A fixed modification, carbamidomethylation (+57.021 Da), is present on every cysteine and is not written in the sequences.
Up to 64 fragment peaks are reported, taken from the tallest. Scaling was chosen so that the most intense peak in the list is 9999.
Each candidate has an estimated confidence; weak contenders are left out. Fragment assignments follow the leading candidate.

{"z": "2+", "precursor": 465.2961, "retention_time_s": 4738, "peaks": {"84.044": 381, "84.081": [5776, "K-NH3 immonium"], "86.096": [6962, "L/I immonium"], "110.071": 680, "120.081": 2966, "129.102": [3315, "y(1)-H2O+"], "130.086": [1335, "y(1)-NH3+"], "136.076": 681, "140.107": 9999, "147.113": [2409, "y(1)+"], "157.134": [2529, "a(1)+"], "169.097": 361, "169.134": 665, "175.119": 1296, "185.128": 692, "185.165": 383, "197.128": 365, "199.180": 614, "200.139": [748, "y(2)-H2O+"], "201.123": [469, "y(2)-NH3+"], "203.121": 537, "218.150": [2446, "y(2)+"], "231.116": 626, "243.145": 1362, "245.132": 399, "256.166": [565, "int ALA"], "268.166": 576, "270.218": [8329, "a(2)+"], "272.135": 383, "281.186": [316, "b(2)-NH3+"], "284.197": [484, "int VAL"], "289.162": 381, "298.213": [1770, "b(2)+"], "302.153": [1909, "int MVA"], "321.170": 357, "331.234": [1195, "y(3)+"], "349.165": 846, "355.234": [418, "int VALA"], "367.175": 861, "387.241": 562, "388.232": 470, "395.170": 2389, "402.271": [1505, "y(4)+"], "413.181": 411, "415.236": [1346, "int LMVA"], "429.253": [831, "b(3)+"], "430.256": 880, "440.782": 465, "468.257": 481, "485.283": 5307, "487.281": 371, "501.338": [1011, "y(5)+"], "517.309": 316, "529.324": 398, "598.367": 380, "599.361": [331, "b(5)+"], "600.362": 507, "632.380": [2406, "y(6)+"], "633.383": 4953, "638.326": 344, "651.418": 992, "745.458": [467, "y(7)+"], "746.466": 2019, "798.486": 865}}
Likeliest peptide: K(prop)LMVALAK
Confidence: good, 85%
PTMs: propionylation on K1 | Monoisotopic mass: 928.5780 Da | Bond coverage: 7 of 7 | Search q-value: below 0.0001 | Observed mass: 928.578 Da | Stretches of unproven order: none

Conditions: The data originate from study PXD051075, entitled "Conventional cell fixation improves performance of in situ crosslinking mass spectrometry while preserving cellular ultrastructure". The study covers Escherichia coli and Homo sapiens. Experimental condition: strain: A549; material: cells; treatment: 4% formaldehyde fixation; dose: 1 mM labeling reagent; time: 30 min labeling; medium: Ham's F-12K with 10% FBS. For digestion, trypsin was used. MS/MS on Orbitrap Eclipse, fragmentation by HCD.